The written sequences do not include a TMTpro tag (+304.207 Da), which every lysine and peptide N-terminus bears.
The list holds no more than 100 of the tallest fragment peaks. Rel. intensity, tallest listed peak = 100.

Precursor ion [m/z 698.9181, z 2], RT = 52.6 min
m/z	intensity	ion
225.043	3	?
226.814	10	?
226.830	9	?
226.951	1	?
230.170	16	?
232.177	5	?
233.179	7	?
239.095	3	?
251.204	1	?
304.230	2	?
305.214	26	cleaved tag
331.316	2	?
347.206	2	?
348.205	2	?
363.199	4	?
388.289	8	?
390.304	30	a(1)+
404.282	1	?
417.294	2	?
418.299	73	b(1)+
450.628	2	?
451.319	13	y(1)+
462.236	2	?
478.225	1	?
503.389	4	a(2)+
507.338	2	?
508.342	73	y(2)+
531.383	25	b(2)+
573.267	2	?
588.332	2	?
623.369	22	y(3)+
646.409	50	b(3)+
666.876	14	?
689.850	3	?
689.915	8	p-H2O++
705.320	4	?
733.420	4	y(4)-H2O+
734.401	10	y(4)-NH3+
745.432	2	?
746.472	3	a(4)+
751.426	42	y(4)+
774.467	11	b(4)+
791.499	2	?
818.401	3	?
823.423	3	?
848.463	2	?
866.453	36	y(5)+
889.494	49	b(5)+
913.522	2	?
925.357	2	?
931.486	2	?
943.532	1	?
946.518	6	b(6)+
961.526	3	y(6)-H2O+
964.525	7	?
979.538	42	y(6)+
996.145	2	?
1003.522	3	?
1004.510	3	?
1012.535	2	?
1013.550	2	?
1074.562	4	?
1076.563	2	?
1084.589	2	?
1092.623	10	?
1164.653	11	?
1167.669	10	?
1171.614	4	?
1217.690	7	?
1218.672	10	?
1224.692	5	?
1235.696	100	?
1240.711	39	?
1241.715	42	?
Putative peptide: IIDQDGK
How sure: leaning
Alternatives: LIDQDGK (doubtful)
The sequence fits with Ile and with Leu.
Neutral mass: 1395.822 Da

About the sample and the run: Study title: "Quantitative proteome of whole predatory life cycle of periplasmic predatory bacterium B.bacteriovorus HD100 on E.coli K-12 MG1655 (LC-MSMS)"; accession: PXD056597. The sample material stems from Bdellovibrio bacteriovorus HD100. Sample details: strain: HD100 and K-12 MG1655; material: cell pellet; genotype: wild type; medium: Ca/HEPES buffer. The protease used was trypsin. What were the spectra measured on? Orbitrap Fusion Lumos.